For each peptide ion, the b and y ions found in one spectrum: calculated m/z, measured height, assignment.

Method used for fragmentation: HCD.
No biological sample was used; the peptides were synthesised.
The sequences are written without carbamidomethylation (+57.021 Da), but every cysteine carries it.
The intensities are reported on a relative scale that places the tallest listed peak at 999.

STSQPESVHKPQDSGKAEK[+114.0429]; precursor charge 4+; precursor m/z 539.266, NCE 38
189.0870 769 b2
261.1557 380 y1
390.1983 120 y2
461.2354 170 y3
501.2303 60 b5
537.2647 270 y9 2+
584.2955 589 y15 3+
589.3304 100 y4
601.3122 220 y10 2+
646.3519 160 y5
669.8417 280 y11 2+
719.3759 70 y12 2+
733.3839 250 y6
762.8919 390 y13 2+
827.4132 240 y14 2+
848.4108 260 y7
875.9396 819 y15 2+
1073.5222 999 y9
1201.6172 150 y10
1338.6760 60 y11

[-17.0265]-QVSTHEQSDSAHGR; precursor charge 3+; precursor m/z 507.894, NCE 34
175.1190 130 y1
185.1033 639 y3 2+
211.1077 130 b2
220.6219 240 y4 2+
232.1404 549 y2
264.1379 569 y5 2+
298.1397 110 b3
321.6513 90 y6 2+
365.1674 150 y7 2+
369.1993 999 y3
397.1774 40 b7 2+
429.1967 40 y8 2+
440.2365 470 y4
440.6934 60 b8 2+
493.7180 90 y9 2+
527.2685 749 y5
536.2463 230 b5
541.7229 20 b10 2+
562.2474 490 y10 2+
612.7712 130 y11 2+
642.2954 320 y6
656.2872 220 y12 2+
665.2889 350 b6
729.3275 340 y7
793.3475 240 b7
857.3860 130 y8
880.3795 70 b8
986.4286 130 y9
995.4065 250 b9
1082.4385 110 b10
1153.4756 20 b11

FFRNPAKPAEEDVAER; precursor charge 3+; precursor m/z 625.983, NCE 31
175.1190 300 y1
283.1477 50 b4 2+
295.1441 25 b2
331.6741 125 b5 2+
367.1927 50 b6 2+
375.1987 125 y3
431.2401 50 b7 2+
451.2452 125 b3
474.2671 325 y4
479.7665 175 b8 2+
508.2382 949 y9 2+
515.2851 75 b9 2+
565.2881 375 b4
572.2856 125 y10 2+
579.8063 25 b10 2+
589.2940 275 y5
607.8042 50 y11 2+
662.3409 50 b5
701.8411 75 b12 2+
713.3521 25 y13 2+
718.3366 350 y6
733.3780 774 b6
847.3792 524 y7
861.4730 999 b7
864.9368 25 y15 2+
918.4163 549 y8
1015.4691 999 y9
1143.5641 50 y10

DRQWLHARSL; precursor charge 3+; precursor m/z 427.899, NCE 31
110.0706 460 imm. H
132.1019 10 y1
219.1339 20 y2
272.1353 90 b2
292.1692 450 y5 2+
293.6403 90 b4 2+
348.7112 60 y6 2+
350.1823 10 b5 2+
375.2350 60 y3
400.1939 310 b3
418.7117 70 b6 2+
441.7509 20 y7 2+
446.2722 759 y4
454.2303 10 b7 2+
583.3311 999 y5
586.2732 609 b4
696.4152 100 y6
699.3573 350 b5